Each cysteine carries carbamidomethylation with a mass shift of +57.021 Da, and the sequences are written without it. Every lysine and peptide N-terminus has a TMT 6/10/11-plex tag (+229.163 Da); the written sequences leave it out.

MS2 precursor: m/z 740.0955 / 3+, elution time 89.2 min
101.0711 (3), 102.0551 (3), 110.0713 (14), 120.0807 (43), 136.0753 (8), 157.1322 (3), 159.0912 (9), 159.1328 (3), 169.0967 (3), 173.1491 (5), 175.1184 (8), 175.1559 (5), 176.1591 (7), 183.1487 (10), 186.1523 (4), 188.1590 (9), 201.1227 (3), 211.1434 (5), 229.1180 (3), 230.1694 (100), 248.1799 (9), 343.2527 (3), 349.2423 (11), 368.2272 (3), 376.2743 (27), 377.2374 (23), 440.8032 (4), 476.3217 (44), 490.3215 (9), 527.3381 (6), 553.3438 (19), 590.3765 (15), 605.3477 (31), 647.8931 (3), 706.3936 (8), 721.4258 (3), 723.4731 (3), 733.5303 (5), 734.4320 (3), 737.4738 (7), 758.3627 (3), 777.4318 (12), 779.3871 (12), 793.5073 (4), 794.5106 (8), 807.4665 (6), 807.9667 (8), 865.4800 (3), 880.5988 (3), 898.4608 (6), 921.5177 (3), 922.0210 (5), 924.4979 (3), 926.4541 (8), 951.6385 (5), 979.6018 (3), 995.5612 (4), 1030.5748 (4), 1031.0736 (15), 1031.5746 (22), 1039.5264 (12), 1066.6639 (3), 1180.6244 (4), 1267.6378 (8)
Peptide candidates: {"FLDTAFDLDAFKK": 0.99}
Modified residues: only the fixed ones; Monoisotopic mass: 2217.2654 Da; Precursor error: -0.3 ppm; Share of listed intensity explained: 62%; Bonds covered: 12 of 12; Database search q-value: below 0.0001; Protein match: 2-oxoglutarate dehydrogenase complex component E1 (Ogdh, Q60597); Taxon: Mus musculus; Measured neutral mass: 2217.265 Da; Residues the ladder does not order: none
Matched peaks:
  120.0807 Imm-F
  201.1227 internal LD-28
  229.1180 internal LD
  230.1694 intact tag
  349.2423 a1
  376.2743 y1
  377.2374 b1
  440.8032 y3^2+
  476.3217 y4^2+
  490.3215 b2
  590.3765 y6^2+
  605.3477 b3
  647.8931 y7^2+
  706.3936 b4
  721.4258 y8^2+
  733.5303 y2
  777.4318 b5
  807.4665 y10^2+
  807.9667 y10^2+ 13C
  880.5988 y3
  921.5177 y12^2+
  922.0210 y12^2+ 13C
  924.4979 b6
  951.6385 y4
  1039.5264 b7
  1066.6639 y5
  1267.6378 b9

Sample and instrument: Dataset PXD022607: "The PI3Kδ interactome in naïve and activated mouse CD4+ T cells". Sample: Mus musculus. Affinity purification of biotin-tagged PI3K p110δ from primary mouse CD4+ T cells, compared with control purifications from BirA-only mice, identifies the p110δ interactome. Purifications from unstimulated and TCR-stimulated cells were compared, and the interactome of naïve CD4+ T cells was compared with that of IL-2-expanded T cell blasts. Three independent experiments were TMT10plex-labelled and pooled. Sample details: material: CD4+ T cell blasts; extract: streptavidin affinity purification; mixed: p110δ-AviTag vs control pull-down, unstimulated vs TCR-stimulated. Enzymatic digestion was performed using trypsin. Tandem mass spectra were obtained on Q Exactive Plus by means of HCD fragmentation.